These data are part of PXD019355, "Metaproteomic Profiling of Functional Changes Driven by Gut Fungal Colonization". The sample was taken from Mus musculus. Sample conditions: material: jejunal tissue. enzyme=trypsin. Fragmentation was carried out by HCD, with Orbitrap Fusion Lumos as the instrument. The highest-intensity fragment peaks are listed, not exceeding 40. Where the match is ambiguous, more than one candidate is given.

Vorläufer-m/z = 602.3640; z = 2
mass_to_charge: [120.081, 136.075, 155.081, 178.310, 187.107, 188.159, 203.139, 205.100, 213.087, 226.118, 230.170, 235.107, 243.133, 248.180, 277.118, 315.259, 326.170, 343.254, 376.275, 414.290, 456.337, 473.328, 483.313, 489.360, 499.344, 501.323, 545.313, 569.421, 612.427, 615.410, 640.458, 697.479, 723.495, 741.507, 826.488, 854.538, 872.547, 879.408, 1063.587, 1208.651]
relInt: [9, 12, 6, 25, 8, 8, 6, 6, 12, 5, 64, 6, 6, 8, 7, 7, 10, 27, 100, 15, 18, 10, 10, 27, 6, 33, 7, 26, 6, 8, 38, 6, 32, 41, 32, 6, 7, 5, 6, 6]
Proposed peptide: (tmt)-LLLATMEAL [0.99]
Modified residues: a TMT 6/10/11-plex tag on the N-terminus; Chemical formula: C52[13C]4H99N10[15N]O15S; Calculated monoisotopic mass: 1202.7147 Da; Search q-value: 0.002; Protein's organism: Mus musculus; Precursor neutral mass: 1202.713 Da
Ions assigned: 230.17 = whole tag; 741.51 = b5; 640.46 = b4; 723.50 = b5-H2O; 343.25 = b1; 569.42 = b3; 456.34 = b2; 315.26 = a1; 872.55 = b6; 854.54 = b6-H2O; 203.14 = y2